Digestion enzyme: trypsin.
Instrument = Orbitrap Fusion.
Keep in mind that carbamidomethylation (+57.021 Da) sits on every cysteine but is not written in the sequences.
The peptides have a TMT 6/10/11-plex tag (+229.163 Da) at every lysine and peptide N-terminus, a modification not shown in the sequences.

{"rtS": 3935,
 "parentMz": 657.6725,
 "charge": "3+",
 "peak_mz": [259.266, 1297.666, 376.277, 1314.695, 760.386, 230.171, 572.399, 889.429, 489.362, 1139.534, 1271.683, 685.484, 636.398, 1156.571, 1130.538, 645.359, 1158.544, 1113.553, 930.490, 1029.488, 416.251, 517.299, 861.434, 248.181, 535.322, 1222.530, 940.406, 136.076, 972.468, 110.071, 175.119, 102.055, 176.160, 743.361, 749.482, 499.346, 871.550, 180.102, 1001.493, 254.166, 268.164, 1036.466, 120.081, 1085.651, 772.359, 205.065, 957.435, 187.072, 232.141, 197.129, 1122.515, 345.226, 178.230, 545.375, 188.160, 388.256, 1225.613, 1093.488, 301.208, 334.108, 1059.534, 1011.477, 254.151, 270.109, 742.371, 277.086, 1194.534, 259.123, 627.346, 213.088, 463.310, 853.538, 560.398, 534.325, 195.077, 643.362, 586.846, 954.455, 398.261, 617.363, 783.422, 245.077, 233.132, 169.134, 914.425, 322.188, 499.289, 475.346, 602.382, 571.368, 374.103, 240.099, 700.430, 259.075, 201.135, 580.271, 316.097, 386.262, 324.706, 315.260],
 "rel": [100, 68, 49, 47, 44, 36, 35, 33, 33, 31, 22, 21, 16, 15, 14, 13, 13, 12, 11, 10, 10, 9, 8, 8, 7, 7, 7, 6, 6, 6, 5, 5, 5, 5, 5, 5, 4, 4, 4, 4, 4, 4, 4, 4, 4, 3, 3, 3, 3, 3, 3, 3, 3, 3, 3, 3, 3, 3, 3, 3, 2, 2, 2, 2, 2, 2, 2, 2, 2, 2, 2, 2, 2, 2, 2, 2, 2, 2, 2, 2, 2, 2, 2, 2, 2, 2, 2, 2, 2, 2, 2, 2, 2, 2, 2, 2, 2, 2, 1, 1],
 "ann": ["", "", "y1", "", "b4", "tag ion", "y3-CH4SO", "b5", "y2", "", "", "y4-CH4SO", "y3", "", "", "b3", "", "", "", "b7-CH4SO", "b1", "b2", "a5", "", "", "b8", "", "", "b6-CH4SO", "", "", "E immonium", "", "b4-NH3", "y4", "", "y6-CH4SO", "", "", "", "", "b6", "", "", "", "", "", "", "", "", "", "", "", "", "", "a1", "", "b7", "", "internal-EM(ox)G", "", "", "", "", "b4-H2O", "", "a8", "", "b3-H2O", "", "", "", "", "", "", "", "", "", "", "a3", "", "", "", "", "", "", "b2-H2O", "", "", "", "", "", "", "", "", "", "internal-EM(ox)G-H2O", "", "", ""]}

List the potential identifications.
#1 WTQDEM(ox)GEIM(ox)IK (confidence 0.99)